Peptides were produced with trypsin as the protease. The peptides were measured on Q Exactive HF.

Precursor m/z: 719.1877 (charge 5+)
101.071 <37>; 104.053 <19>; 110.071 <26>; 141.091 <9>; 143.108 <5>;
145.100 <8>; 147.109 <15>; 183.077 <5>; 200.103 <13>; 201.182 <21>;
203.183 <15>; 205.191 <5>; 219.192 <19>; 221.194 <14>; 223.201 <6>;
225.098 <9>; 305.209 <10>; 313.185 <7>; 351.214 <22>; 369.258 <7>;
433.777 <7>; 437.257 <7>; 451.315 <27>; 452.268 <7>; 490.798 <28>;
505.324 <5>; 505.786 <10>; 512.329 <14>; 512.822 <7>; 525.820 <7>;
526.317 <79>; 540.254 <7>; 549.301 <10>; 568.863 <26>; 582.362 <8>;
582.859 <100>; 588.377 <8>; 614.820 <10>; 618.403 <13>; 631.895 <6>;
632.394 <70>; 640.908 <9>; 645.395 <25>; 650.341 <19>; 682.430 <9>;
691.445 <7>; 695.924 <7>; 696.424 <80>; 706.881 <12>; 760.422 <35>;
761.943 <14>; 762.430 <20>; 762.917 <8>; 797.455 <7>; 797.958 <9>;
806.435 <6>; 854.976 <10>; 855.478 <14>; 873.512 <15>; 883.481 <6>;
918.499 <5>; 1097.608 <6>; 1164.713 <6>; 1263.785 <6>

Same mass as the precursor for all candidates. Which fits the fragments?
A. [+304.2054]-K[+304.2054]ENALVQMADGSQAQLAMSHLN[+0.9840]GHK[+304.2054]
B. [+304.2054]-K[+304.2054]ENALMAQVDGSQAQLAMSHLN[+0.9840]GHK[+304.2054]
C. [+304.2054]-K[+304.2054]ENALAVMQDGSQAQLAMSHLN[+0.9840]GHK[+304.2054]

Option: A; peptide: [+304.2054]-K[+304.2054]ENALVQMADGSQAQLAMSHLN[+0.9840]GHK[+304.2054]. The b and y ions that match come to 26 for A, 22 for B and 22 for C.

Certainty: 0.99
Identified fragments: b5++ at 582.859, b7++ at 696.424, b4++ at 526.317, b6++ at 632.394, Q immonium at 101.071, y4 at 760.422, b3++ at 490.798, y1 at 451.315, H immonium at 110.071, y3 at 645.395, M immonium at 104.053, y9++ at 650.341, y5 at 873.512, b8++ at 761.943, b10++ isotope at 855.478, QA internal at 200.103, y10++ at 706.881, y6++ at 505.786, b10++ at 854.976, intact tag at 305.209, y8++ at 614.820, y7++ at 549.301, b9++ isotope at 797.958, SH internal at 225.098, y2 at 588.377, AQL internal at 313.185, y5++ at 437.257, b1++ at 369.258, b9++ at 797.455, b2++ at 433.777, b11++ at 883.481, y12++ at 806.435, y7 at 1097.608, b6 at 1263.785, b5 at 1164.713, b12-NH3++ at 918.499